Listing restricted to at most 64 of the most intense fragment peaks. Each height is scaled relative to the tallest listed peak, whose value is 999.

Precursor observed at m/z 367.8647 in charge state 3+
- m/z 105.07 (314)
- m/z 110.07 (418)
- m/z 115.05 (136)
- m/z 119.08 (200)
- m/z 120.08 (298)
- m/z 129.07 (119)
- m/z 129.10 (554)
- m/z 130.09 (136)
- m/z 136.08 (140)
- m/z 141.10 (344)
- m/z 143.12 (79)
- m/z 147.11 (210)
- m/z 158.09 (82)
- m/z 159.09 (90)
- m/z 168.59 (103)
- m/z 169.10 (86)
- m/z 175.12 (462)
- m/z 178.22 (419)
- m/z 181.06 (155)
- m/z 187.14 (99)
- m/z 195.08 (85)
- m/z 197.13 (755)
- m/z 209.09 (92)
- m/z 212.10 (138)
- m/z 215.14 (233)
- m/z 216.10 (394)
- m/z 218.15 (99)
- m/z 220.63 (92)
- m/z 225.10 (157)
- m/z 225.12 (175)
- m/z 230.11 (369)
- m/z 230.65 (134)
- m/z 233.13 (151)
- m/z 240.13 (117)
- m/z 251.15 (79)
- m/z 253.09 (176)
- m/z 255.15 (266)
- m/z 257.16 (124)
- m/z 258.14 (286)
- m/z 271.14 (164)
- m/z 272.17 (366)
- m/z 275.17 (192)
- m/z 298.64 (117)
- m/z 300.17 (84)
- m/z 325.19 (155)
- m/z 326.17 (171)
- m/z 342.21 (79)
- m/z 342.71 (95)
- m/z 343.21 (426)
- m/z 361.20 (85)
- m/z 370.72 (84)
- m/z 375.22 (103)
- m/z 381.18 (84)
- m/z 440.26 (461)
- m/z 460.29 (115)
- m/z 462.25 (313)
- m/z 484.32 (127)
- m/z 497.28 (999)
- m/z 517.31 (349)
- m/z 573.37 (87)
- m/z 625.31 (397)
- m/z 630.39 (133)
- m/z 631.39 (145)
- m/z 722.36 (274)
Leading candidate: SQFK(gg)GPAPR
Conf.: 0.99
Runners-up: none in contention
Mods: a diglycine remnant of ubiquitin on K4
Molecular formula: C48H76N16O14
Precursor mass error: -0.4 ppm
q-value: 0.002
Protein: Actin-related protein 2/3 complex subunit 3 (ARPC3, O15145)
Protein positions: 26-34
Species: Homo sapiens
Neutral mass: 1100.572 Da
Order taken from the database: S1-Q2, F3-K4
Matched peaks:
y1 175.12
y2 272.17
y3 343.21
y4 440.26
y4²⁺ 220.63
y5 497.28
b2 216.10
y1-NH3 158.09
y2-NH3 255.15
immonium F 120.08

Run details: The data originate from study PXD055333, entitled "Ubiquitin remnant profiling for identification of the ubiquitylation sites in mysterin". Organism: Homo sapiens. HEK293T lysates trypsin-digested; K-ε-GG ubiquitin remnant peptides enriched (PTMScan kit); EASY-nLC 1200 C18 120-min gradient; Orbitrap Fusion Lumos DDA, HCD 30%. Experimental condition: strain: HEK293T; material: cells; genotype: mysterin wild type overexpression; extract: K-ε-GG ubiquitin remnant peptide enrichment. Digestion of the proteins employed trypsin. Fragment spectra were generated by HCD and measured on Orbitrap Fusion Lumos.